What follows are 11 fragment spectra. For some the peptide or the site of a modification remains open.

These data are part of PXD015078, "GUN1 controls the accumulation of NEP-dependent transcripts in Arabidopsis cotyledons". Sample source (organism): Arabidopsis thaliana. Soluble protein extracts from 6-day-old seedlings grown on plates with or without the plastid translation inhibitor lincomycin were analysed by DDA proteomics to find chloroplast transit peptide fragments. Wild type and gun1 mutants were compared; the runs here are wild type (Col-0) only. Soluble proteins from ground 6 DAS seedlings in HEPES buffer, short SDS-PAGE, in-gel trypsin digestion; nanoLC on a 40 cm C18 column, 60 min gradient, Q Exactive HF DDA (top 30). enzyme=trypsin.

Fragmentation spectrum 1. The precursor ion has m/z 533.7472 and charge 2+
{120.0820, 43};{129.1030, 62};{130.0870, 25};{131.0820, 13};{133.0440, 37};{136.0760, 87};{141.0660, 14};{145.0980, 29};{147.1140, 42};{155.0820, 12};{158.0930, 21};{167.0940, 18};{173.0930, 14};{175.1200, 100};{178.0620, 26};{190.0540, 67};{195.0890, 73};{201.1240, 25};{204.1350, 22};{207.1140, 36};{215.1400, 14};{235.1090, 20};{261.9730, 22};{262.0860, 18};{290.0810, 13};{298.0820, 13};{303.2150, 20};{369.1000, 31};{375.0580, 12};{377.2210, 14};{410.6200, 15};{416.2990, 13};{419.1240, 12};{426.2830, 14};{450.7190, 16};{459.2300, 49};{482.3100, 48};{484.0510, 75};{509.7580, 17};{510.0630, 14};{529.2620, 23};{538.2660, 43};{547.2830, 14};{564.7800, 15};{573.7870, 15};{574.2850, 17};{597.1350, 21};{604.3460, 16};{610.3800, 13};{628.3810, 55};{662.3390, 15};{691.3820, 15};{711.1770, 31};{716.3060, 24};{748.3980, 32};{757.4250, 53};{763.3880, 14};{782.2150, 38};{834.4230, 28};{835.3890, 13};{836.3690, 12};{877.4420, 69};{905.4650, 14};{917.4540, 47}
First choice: [+42.0106]-M[+15.9949]EGSSSAIAR (0.99)
Protein match: COP9 signalosome complex subunit 5a (CSN5A, Q8LAZ7); Species: Arabidopsis thaliana
Annotation: y1-NH3 = 158.0930; y1 = 175.1200; b1 = 190.0540; y6 = 604.3460; y7 = 691.3820; y8 = 748.3980; y9 = 877.4420

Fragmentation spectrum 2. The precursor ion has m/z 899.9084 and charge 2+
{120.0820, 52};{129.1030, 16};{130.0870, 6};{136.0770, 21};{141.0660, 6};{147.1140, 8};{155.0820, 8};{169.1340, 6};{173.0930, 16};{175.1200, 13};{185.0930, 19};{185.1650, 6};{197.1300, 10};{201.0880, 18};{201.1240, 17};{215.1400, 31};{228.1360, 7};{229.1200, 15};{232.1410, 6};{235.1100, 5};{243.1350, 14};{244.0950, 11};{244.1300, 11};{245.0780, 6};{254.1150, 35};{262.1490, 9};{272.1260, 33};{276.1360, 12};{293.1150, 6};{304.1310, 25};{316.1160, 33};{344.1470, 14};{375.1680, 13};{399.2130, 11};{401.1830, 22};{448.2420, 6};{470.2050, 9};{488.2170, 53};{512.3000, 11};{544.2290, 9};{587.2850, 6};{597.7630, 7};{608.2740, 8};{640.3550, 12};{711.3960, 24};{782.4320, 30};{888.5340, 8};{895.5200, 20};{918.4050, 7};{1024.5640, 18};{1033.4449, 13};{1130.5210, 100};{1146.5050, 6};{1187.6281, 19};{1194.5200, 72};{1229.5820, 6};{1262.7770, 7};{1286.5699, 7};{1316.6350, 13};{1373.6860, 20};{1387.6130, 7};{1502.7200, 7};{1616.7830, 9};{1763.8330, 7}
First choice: [+42.0106]-AASFSVPSM[+15.9949]IMEEEGR (0.65); [+42.0106]-AASFSVPSMIM[+15.9949]EEEGR (0.25)
Too few site-determining ions to place the modification firmly.
Protein match: Isocitrate lyase (ICL, P28297); Species: Arabidopsis thaliana
Annotation for the leading candidate: F immonium = 120.0820; y1 = 175.1200; b2 = 185.0930; y2 = 232.1410; a3 = 244.1300; b3-H2O = 254.1150; b3 = 272.1260; int(EEG) = 316.1160; b4-H2O = 401.1830; b5-H2O = 488.2170; b6-H2O = 587.2850; y10^2 = 597.7630; b9-H2O = 918.4050; y10-CH4SO = 1130.5210; y10 = 1194.5200; y11-CH4SO = 1229.5820

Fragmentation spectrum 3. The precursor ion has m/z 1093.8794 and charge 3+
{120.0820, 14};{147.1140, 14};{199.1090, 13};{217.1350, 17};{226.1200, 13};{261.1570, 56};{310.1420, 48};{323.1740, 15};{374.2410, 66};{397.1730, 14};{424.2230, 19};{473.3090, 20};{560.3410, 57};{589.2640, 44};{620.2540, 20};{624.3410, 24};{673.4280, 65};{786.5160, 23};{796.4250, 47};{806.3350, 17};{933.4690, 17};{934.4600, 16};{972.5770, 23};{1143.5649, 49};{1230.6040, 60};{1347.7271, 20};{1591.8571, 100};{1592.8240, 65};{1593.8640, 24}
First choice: LGDGYTPPQTLSPETMPFSC[+57.0215]QWILSVLNK (0.90)
Annotation: F immonium = 120.0820; y1 = 147.1140; int(TP) = 199.1090; int(PQ) = 226.1200; y2 = 261.1570; int(PPQ) = 323.1740; y3 = 374.2410; int(TPPQ) = 424.2230; y4 = 473.3090; y5 = 560.3410; b6-H2O = 589.2640; int(PFSC[+57.0215]Q) = 620.2540; int(PPQTLS) = 624.3410; y6 = 673.4280; y7 = 786.5160; y13^2 = 796.4250; int(PFSC[+57.0215]QW) = 806.3350; y8 = 972.5770; b11 = 1143.5649; b12 = 1230.6040; y11 = 1347.7271; y13 = 1591.8571

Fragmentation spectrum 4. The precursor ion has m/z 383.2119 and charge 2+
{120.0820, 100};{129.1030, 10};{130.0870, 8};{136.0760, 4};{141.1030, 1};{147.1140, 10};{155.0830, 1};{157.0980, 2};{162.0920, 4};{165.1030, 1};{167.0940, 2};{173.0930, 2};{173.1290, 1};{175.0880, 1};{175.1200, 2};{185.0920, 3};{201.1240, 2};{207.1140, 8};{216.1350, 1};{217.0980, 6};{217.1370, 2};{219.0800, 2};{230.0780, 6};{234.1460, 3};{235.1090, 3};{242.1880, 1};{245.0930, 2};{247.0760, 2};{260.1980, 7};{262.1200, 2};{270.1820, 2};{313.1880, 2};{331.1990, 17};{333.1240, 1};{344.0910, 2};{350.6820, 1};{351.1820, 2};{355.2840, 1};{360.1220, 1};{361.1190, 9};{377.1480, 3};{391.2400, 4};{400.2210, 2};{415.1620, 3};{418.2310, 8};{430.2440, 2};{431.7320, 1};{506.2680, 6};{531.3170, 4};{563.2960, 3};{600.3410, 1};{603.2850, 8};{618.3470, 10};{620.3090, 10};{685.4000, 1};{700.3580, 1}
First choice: FSLSPSK (0.99)
Protein match: 4-diphosphocytidyl-2-C-methyl-D-erythritol kinase, chloroplastic (ISPE, O81014); Species: Arabidopsis thaliana
Annotation: F immonium = 120.0820; y1-H2O = 129.1030; y1-NH3 = 130.0870; y1 = 147.1140; int(SP-CO) = 157.0980; int(SL-CO) = 173.1290; int(SP) = 185.0920; int(SL) = 201.1240; a2 = 207.1140; y2-H2O = 216.1350; b2-H2O = 217.0980; y2 = 234.1460; b2 = 235.1090; y3-H2O = 313.1880; y3 = 331.1990; y4-H2O = 400.2210; y4 = 418.2310; y5 = 531.3170; y6-H2O = 600.3410; y6 = 618.3470

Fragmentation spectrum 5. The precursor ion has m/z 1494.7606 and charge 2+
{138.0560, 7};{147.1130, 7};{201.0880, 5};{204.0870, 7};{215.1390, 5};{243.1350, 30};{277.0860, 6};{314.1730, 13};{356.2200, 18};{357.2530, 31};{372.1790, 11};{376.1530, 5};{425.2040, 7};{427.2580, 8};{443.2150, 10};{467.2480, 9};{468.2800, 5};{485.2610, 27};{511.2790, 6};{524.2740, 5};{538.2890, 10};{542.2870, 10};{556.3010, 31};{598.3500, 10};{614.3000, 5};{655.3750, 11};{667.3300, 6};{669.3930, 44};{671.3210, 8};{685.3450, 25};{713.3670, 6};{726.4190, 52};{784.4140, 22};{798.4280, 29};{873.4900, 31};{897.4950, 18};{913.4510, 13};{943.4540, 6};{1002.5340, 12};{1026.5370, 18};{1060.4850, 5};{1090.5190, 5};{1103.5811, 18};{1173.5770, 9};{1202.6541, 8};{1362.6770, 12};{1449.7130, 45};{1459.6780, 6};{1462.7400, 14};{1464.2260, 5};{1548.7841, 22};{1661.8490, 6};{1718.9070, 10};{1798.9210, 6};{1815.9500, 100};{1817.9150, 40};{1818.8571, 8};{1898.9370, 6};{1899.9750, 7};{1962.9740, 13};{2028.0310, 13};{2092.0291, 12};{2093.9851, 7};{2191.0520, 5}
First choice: LEIELAEVEM[+15.9949]PGLVSC[+57.0215]VTEFGPSQPLK (0.99)
Protein match: Adenosylhomocysteinase 2 (SAHH2, Q9LK36); Species: Arabidopsis thaliana
Annotation: y1 = 147.1130; int(AE) = 201.0880; a2 = 215.1390; b2 = 243.1350; int(EM[+15.9949]) = 277.0860; int(ELA) = 314.1730; b3 = 356.2200; y3 = 357.2530; int(EIE) = 372.1790; int(VEM[+15.9949]) = 376.1530; int(IELA) = 427.2580; int(ELAE) = 443.2150; b4-H2O = 467.2480; y4-NH3 = 468.2800; b4 = 485.2610; b5 = 598.3500; int(PGLVSC[+57.0215]) = 614.3000; b6 = 669.3930; y7 = 726.4190; b7 = 798.4280; y8 = 873.4900; b8 = 897.4950; y9 = 1002.5340; b9 = 1026.5370; y10 = 1103.5811; b10 = 1173.5770; y11 = 1202.6541; y12 = 1362.6770; y13 = 1449.7130; y14 = 1548.7841; y15 = 1661.8490; y16 = 1718.9070; y17-NH3 = 1798.9210; y17 = 1815.9500; y18 = 1962.9740; y19-CH4SO = 2028.0310; y19 = 2092.0291; y20 = 2191.0520

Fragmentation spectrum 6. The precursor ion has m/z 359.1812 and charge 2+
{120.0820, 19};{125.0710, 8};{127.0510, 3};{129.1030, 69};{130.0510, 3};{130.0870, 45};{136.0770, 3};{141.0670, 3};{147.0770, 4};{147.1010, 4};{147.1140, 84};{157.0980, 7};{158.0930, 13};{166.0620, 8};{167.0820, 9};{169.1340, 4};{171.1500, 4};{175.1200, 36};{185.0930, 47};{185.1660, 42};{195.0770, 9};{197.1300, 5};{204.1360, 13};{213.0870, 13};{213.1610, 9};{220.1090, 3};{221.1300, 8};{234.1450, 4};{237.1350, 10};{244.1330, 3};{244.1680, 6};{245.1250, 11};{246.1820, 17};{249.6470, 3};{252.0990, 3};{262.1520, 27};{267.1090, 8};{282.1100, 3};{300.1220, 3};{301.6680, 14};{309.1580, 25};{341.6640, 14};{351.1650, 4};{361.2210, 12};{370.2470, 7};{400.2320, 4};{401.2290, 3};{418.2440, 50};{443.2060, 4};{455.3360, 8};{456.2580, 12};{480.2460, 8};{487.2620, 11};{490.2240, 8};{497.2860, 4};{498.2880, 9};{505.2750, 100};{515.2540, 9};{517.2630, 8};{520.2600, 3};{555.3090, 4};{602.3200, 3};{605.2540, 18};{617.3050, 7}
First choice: DPSGVSR (0.99)
Annotation: y1-NH3 = 158.0930; y1 = 175.1200; a2 = 185.0930; b2-H2O = 195.0770; b2 = 213.0870; y5-H2O^2 = 244.1330; y2-NH3 = 245.1250; y2 = 262.1520; b3-H2O = 282.1100; b3 = 300.1220; y6^2 = 301.6680; y3 = 361.2210; y4-H2O = 400.2320; y4 = 418.2440; y5-H2O = 487.2620; y5 = 505.2750

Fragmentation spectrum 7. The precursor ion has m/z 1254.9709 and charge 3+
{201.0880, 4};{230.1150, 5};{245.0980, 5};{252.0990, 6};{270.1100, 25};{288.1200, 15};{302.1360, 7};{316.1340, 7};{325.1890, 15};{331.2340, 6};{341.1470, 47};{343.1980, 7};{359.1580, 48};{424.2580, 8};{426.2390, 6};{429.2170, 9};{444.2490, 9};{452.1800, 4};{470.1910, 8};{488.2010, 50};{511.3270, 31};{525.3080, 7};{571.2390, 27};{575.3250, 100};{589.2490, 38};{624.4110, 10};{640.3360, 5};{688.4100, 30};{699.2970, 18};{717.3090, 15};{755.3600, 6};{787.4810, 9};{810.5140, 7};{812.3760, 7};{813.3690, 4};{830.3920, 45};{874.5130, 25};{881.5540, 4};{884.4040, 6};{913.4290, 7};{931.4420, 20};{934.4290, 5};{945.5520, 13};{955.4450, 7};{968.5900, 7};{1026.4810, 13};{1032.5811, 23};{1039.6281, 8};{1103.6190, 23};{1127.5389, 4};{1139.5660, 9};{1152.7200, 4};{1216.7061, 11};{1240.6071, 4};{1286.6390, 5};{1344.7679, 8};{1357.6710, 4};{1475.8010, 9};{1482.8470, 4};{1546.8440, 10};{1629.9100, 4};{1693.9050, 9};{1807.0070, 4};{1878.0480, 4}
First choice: [+42.0106]-GSTAETQLTPVQVTDDEAALFAMQLASASVLPM[+15.9949]ALK (0.99)
Annotation: int(AE) = 201.0880; int(TQ) = 230.1150; int(PM[+15.9949]) = 245.0980; b3-H2O = 270.1100; b3 = 288.1200; int(TAE) = 302.1360; int(PM[+15.9949]A) = 316.1340; int(PVQ) = 325.1890; y3 = 331.2340; b4-H2O = 341.1470; int(TQL) = 343.1980; b4 = 359.1580; int(PVQV) = 424.2580; int(TPVQ) = 426.2390; int(LPM[+15.9949]A) = 429.2170; int(TQLT) = 444.2490; b5-H2O = 470.1910; b5 = 488.2010; y5-CH4SO = 511.3270; int(PVQVT) = 525.3080; b6-H2O = 571.2390; y5 = 575.3250; b6 = 589.2490; y6-CH4SO = 624.4110; int(PVQVTD) = 640.3360; y6 = 688.4100; b7-H2O = 699.2970; b7 = 717.3090; y7 = 787.4810; y8-CH4SO = 810.5140; b8-H2O = 812.3760; b8-NH3 = 813.3690; b8 = 830.3920; y8 = 874.5130; y9-CH4SO = 881.5540; b9-H2O = 913.4290; b9 = 931.4420; y9 = 945.5520; y10 = 1032.5811; y11 = 1103.6190; y12 = 1216.7061; y13 = 1344.7679; y14 = 1475.8010; y15-CH4SO = 1482.8470; y15 = 1546.8440; y16-CH4SO = 1629.9100; y16 = 1693.9050; y17 = 1807.0070; y18 = 1878.0480

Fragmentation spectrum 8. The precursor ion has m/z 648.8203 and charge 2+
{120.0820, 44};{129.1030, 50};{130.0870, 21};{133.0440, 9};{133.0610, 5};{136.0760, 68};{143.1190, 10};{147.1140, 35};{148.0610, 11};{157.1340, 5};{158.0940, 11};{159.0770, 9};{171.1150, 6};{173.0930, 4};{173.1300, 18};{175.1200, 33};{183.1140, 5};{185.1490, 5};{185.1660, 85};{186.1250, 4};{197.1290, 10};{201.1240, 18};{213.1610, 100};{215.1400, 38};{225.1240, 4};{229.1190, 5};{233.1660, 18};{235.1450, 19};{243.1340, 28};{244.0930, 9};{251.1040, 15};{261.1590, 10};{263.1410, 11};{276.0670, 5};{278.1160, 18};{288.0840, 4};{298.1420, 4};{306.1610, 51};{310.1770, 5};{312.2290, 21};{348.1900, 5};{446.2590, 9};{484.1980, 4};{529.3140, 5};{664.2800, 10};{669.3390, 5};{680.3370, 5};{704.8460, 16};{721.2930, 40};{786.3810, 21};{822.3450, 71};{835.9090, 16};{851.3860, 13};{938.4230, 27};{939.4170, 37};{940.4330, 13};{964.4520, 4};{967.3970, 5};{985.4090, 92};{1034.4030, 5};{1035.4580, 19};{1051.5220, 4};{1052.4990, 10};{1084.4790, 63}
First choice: VLVYTGNEDMR (0.99)
Protein match: Protein disulfide isomerase-like 1-3 (PDIL1-3, Q8VX13); Species: Arabidopsis thaliana
Annotation: Y immonium = 136.0760; y1-NH3 = 158.0940; int(TG) = 159.0770; y1 = 175.1200; a2 = 185.1660; b2 = 213.1610; int(VY-CO) = 235.1450; int(NE) = 244.0930; int(VY) = 263.1410; y2 = 306.1610; b3 = 312.2290; y8-H2O^2 = 484.1980; y5 = 664.2800; y6 = 721.2930; y7 = 822.3450; y8-H2O = 967.3970; y8 = 985.4090; y9 = 1084.4790

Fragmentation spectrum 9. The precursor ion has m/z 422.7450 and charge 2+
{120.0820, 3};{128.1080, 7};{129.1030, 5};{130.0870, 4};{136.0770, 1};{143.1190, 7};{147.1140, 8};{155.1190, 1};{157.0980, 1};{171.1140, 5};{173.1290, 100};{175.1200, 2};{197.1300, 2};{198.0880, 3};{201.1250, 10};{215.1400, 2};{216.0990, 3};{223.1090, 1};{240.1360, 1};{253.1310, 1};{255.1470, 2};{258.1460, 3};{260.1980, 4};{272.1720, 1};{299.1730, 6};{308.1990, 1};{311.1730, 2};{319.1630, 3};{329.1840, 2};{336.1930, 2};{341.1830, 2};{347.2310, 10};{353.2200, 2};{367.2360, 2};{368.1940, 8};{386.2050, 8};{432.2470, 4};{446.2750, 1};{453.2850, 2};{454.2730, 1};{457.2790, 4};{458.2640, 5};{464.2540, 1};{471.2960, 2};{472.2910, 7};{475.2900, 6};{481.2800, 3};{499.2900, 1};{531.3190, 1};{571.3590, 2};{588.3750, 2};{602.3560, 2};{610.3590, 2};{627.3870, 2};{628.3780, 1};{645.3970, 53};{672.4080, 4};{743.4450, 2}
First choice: ELAVLGDK (0.90)
Annotation: y1-H2O = 129.1030; y1-NH3 = 130.0870; y1 = 147.1140; a2 = 215.1400; y3 = 319.1630; y4 = 432.2470; y5 = 531.3190; y6 = 602.3560

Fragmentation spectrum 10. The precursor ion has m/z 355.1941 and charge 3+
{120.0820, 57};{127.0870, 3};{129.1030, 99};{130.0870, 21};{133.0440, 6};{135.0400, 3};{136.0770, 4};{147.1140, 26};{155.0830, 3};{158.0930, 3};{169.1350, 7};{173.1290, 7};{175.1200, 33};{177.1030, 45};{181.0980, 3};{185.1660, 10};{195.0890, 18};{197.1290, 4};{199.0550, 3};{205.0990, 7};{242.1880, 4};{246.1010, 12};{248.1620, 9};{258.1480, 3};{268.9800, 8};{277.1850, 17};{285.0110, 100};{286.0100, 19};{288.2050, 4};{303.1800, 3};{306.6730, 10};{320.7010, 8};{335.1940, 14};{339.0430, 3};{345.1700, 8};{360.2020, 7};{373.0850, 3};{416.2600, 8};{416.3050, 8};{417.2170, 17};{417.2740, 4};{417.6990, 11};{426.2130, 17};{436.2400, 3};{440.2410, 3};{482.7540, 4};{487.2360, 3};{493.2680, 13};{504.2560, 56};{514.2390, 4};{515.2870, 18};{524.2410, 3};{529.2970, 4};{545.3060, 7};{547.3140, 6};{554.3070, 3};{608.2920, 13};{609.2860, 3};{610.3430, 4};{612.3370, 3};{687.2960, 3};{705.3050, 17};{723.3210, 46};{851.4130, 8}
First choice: VLKDDGTSTK (0.99)
Annotation: y1-H2O = 129.1030; y1-NH3 = 130.0870; y1 = 147.1140; a2 = 185.1660; y2 = 248.1620; y3 = 335.1940; y8-NH3^2 = 417.6990; y8^2 = 426.2130; y4 = 436.2400; y9^2 = 482.7540; y5 = 493.2680; y6 = 608.2920; y7-H2O = 705.3050; y7 = 723.3210; y8 = 851.4130

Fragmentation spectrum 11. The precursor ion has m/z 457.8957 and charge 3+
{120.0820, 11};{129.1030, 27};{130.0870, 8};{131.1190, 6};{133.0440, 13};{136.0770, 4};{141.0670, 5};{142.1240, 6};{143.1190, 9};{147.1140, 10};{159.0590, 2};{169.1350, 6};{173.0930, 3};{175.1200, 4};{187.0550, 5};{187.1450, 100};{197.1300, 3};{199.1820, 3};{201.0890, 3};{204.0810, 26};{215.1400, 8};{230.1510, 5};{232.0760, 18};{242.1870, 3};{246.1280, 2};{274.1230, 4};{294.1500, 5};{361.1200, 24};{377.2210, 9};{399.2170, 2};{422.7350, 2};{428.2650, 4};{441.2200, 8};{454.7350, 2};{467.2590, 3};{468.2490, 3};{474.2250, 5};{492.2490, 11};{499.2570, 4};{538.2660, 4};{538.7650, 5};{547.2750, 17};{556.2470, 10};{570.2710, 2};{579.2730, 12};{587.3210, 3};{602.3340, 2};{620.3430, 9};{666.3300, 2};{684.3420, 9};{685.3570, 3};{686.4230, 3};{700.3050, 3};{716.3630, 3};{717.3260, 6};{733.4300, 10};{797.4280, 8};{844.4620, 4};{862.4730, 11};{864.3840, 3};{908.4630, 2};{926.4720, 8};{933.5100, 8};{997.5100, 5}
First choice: TLC[+57.0215]AELKDFM[+15.9949]K (0.99)
Annotation: F immonium = 120.0820; y1-H2O = 129.1030; y1-NH3 = 130.0870; C(cam) immonium = 133.0440; y1 = 147.1140; int(AE-CO) = 173.0930; a2 = 187.1450; b2-H2O = 197.1300; int(AE) = 201.0890; int(C[+57.0215]A-CO) = 204.0810; b2 = 215.1400; y2-CH4SO = 230.1510; int(C[+57.0215]A) = 232.0760; int(LK) = 242.1870; int(LC[+57.0215]-CO) = 246.1280; int(LC[+57.0215]) = 274.1230; y2 = 294.1500; int(C[+57.0215]AE) = 361.1200; y3-CH4SO = 377.2210; y6^2 = 399.2170; y3 = 441.2200; y7-H2O^2 = 454.7350; y8-CH4SO^2 = 467.2590; y4-CH4SO = 492.2490; y8^2 = 499.2570; y9-CH4SO^2 = 547.2750; y4 = 556.2470; y9-H2O^2 = 570.2710; y9^2 = 579.2730; y5-CH4SO = 620.3430; y5-H2O = 666.3300; y5 = 684.3420; y6-CH4SO = 733.4300; y6 = 797.4280; y7-CH4SO = 862.4730; y7-H2O = 908.4630; y7 = 926.4720; y8-CH4SO = 933.5100; y8 = 997.5100